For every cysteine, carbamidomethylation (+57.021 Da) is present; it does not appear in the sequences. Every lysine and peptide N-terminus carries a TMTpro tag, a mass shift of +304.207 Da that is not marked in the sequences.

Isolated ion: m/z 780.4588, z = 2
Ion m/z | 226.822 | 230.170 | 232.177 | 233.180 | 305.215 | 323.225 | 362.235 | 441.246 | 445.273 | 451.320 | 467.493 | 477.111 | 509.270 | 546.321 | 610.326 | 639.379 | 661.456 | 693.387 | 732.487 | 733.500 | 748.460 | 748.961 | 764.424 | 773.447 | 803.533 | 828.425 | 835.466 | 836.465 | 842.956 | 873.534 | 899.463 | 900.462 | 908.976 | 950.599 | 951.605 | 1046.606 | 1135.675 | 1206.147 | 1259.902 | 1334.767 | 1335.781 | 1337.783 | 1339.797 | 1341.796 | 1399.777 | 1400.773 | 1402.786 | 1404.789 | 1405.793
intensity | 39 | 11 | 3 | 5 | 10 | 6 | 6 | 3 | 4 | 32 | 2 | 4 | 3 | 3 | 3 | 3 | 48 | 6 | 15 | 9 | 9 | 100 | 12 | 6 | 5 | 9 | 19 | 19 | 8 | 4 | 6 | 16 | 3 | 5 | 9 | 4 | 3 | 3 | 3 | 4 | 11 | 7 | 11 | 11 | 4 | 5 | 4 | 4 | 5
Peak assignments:
m/z 305.215: intact tag
m/z 362.235: b1
m/z 445.273: b2-CH4SO
m/z 451.320: y1
m/z 509.270: b2
m/z 546.321: b3-CH4SO
m/z 661.456: y3
m/z 693.387: b4-CH4SO
m/z 732.487: y4
m/z 748.460: precursor-CH4SO(2+)
m/z 764.424: b5-CH4SO
m/z 803.533: y5
m/z 828.425: b5
m/z 835.466: b6-CH4SO
m/z 836.465: b6-CH4SO isotope
m/z 899.463: b6
m/z 950.599: y6
Top hit: GM(ox)TFAAPIK (0.99)
PTMs: oxidation on M2
Calculated mass: 1558.9038 Da
Precursor mass error: -0.5 ppm
Bond coverage: 7 of 8
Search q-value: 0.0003
Organism: Bdellovibrio bacteriovorus
Neutral mass: 1558.903 Da

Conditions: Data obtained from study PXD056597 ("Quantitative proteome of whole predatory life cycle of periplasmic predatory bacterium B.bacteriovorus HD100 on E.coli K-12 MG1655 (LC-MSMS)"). This sample is of Bdellovibrio bacteriovorus HD100 origin. Sample details: strain: HD100 and K-12 MG1655; material: cell pellet; genotype: wild type; medium: Ca/HEPES buffer. The peptides come from proteins digested with trypsin. Analysis was carried out on Orbitrap Fusion Lumos.